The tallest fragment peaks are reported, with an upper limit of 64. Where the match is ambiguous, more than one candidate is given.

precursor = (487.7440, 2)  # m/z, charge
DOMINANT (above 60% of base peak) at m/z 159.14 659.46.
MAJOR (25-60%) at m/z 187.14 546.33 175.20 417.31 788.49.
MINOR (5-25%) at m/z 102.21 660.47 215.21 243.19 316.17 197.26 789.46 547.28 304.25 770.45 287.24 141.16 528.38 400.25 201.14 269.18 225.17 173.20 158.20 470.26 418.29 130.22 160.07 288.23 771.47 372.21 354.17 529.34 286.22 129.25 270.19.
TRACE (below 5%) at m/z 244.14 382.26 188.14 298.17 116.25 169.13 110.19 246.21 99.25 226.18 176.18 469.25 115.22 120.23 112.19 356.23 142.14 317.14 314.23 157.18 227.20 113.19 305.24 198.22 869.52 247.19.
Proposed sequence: DAELELER
Assignment confidence: near certain, 99%
Modified residues: none
Elemental formula: C40H67N11O17
Monoisotopic mass: 973.4716 Da
Error: +1.9 ppm
Explained intensity: 67%
Cleavages seen: 6 of 7
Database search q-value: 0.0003
Protein match: Uncharacterized protein (Tb10.26.0630, Q389K6)
Fragment matches:
159.14 → a2
659.46 → y5
187.14 → b2
546.33 → y4
175.20 → y1
417.31 → y3
788.49 → y6
660.47 → y5 13C
316.17 → b3
789.46 → y6 13C
547.28 → y4 13C
304.25 → y2
770.45 → y6-H2O
287.24 → y2-NH3
528.38 → y4-H2O
400.25 → y3-NH3
158.20 → y1-NH3
418.29 → y3 13C
286.22 → y2-H2O
298.17 → b3-H2O
169.13 → b2-H2O
157.18 → y1-H2O

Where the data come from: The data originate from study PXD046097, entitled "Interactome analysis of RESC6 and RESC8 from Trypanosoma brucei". This sample is of Trypanosoma brucei origin. Peptides were generated by digestion with trypsin. Acquisition: HCD on Orbitrap Fusion Lumos. MS2 resolution: low (0.5 m/z tolerance).